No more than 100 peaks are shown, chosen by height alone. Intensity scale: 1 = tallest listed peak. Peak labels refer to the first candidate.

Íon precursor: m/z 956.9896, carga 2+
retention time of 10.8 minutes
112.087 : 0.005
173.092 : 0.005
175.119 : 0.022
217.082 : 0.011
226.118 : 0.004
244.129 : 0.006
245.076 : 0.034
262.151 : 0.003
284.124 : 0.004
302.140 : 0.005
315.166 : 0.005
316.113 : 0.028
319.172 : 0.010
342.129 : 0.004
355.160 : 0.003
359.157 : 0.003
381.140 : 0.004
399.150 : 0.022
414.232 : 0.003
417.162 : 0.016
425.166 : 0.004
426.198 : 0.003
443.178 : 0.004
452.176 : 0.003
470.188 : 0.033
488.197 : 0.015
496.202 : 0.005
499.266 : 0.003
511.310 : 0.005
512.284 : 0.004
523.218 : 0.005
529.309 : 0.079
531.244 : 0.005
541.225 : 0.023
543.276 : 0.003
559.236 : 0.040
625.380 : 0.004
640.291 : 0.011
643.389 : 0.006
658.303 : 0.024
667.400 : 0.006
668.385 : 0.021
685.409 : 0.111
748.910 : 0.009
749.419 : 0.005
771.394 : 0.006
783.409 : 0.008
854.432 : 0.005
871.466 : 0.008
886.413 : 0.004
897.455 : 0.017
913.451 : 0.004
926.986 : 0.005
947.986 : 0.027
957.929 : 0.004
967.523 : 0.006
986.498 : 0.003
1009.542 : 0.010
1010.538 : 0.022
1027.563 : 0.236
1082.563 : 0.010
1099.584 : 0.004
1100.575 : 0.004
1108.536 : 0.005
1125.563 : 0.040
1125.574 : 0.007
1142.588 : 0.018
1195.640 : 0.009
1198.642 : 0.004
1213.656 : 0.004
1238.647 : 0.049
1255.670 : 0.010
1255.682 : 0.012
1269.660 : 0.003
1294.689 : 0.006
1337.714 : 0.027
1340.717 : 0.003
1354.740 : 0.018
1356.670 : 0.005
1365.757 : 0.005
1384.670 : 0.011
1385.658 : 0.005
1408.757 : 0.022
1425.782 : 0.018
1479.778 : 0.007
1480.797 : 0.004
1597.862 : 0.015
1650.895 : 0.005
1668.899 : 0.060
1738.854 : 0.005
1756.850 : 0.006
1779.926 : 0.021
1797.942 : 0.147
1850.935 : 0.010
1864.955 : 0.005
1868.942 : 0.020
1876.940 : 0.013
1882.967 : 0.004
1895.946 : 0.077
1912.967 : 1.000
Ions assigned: 175.119 y1 +R, 262.151 y2 +S, 319.172 y3 +G, 529.309 y5 +PI, 685.409 y6 +R, 1027.563 y9 +LND, 1142.588 y10 +D, 1255.670 y11 +I, 1354.740 y12 +V, 1425.782 y13 +A, 748.910 y14++ +A, 1597.862 y15 +T, 1668.899 y16 +A, 1797.942 y17 +E, 245.076 b2 +DE, 316.113 b3 +A, 417.162 b4 +T, 488.197 b5 +A, 559.236 b6 +A, 658.303 b7 +V, 771.394 b8 +I, 886.413 b9 +D, 1384.670 b13, 1738.854 b17, 512.284 y5-NH3, 667.400 y6-H2O, 668.385 y6-NH3, 783.409 y7-NH3, 897.455 y8-NH3, 1010.538 y9-NH3, 1125.563 y10-NH3, 1238.647 y11-NH3, 1337.714 y12-NH3, 1408.757 y13-NH3, 1479.778 y14-NH3, 1650.895 y16-H2O, 1779.926 y17-H2O, 399.150 b4-H2O, 470.188 b5-H2O, 541.225 b6-H2O, 640.291 b7-H2O, 217.082 a2, 531.244 a6, 1356.670 a13, 947.986 precursor-H2O++, 1912.967 precursor, 173.092 internal AT, 226.118 internal ATA-H2O, 244.129 internal ATA, 315.166 internal ATAA, 112.087 imm. R-NH3
Match: DEATAAVIDLNDRPIGSR (prob. 0.99)
PTMs: none; Elemental formula: C79H133N25O30; Calculated monoisotopic mass: 1911.9650 Da; Precursor error: -0.2 ppm; Intensity explained: 87%; Neutral mass: 1911.965 Da; Order not shown by the fragments: L10-D12, P14-I15

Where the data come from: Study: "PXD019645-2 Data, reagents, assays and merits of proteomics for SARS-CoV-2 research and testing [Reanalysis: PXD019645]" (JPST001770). The protease used was trypsin. These spectra were measured on Orbitrap Fusion Lumos.